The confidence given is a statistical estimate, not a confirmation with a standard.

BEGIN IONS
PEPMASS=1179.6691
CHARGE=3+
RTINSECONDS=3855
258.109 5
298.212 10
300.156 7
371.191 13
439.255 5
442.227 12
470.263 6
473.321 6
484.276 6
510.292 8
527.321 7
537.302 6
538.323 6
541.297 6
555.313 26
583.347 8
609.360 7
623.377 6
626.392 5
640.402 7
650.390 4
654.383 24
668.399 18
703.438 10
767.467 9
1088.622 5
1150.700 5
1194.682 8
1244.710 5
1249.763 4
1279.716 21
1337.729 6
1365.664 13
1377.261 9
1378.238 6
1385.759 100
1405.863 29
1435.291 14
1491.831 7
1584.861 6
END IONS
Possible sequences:
1. LALAGELVPDAVNVQGGVIAEDVRPGLPLAEKLGR, 0.90
Molecular formula: C157H266N44O48; Explained intensity: 71%; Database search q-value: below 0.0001; Protein match: D-3-phosphoglycerate dehydrogenase (serA, A0ABY6IC59); Position in protein: 302-336; Protein's organism: Streptomyces peucetius; Stretches of unproven order: L1-L3, G5-E6, P9-D10, A11-V12, N13-D22, V23-R24, G26-E31, K32-R35
Fragment assignments: AGE internal 258.109, b3 298.212, GEL internal 300.156, LAGE internal 371.191, ELVP internal 439.255, y4 473.321, y10++ 527.321, b6-H2O 537.302, b6 555.313, a7 640.402, b7-H2O 650.390, b7 668.399, y13++ 703.438, b8 767.467, y11 1150.700, y23++ 1194.682, y25++ 1279.716, y27-NH3++ 1377.261, y27++ 1385.759, y13 1405.863, y28++ 1435.291, y29++ 1491.831, y31++ 1584.861

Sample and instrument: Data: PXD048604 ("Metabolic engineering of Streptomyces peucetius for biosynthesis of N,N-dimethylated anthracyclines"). Material from Streptomyces peucetius subsp. caesius was analysed. The digesting enzyme was trypsin. Setup: Q Exactive HF, HCD.